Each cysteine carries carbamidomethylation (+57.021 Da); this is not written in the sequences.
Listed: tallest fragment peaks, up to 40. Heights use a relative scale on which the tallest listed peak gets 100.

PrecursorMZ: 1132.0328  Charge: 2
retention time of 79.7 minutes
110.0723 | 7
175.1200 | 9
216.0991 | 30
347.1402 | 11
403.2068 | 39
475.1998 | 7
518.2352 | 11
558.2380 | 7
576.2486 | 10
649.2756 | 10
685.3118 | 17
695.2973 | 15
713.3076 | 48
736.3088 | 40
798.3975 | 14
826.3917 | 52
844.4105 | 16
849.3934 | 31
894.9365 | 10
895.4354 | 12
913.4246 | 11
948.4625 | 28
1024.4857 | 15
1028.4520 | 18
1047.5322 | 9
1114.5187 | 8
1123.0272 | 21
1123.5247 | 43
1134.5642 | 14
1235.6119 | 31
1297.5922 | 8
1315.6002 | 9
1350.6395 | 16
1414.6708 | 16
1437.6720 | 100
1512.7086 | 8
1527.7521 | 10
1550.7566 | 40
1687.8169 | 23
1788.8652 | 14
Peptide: SQMQTHISDTSVVLSMDNNR
Certainty: near certain, 99%
Mods: none
Mass error: +6.3 ppm
Intensity explained: 98%
Precursor neutral mass: 2262.051 Da
Order not shown by the fragments: S1-Q2
Interpreted peaks:
110.0723,immonium H
175.1200,y1
216.0991,b2
347.1402,b3
403.2068,y3
475.1998,b4
518.2352,y4
558.2380,b5-H2O
576.2486,b5
649.2756,y5
685.3118,a6
695.2973,b6-H2O
713.3076,b6
736.3088,y6
798.3975,a7
826.3917,b7
844.4105,y15(2+)
849.3934,y7
894.9365,y16(2+)
895.4354,y16(2+) isotope
913.4246,b8
948.4625,y8
1024.4857,y18(2+)
1028.4520,b9
1047.5322,y9
1123.0272,prec-H2O(2+)
1123.5247,prec-NH3(2+)
1134.5642,y10
1235.6119,y11
1297.5922,b12-H2O
1315.6002,b12
1350.6395,y12
1414.6708,b13
1437.6720,y13
1527.7521,b14
1550.7566,y14
1687.8169,y15
1788.8652,y16

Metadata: Taxonomy: Homo sapiens. The sample: material: saliva; clinical group: healthy; fraction: 4. Which fragmentation method? HCD.